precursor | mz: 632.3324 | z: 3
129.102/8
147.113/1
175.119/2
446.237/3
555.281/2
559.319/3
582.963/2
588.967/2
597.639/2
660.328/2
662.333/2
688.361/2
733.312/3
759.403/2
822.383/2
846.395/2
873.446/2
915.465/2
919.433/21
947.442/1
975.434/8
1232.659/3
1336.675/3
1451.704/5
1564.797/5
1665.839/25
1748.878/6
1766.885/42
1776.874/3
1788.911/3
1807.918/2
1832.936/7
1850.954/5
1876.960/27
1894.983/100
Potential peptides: {"KTTLQVDTLNAELAAER with a sodium ion in place of a proton (+21.982 Da); the site is not settled": "90%"}
Observed mass: 1893.975 Da
Ion assignments: 1894.983 precursor | 1766.885 y16 | 1665.839 y15 | 1748.878 y16-H2O | 1451.704 y13 | 1564.797 y14 | 1336.675 b12 | 559.319 y5 | 446.237 y4 | 688.361 y6 | 662.333 y12^2+ | 175.119 y1 | 759.403 y7 | 873.446 y8 | 660.328 b12-NH3^2+

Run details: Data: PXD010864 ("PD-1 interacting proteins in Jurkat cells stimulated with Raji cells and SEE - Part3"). Organism(s): Homo sapiens. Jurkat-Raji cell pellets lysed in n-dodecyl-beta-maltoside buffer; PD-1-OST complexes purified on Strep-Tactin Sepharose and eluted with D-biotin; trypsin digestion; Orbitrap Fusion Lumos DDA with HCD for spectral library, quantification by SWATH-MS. Experimental condition: strain: Jurkat T cells with Raji B cells; material: cell lysate; extract: Strep-Tactin affinity purification of PD-1 complexes. Digestion: trypsin. Spectra from Orbitrap Fusion Lumos. The peak lists were processed by MaxQuant, which moves fragments of known charge to their 1+ m/z.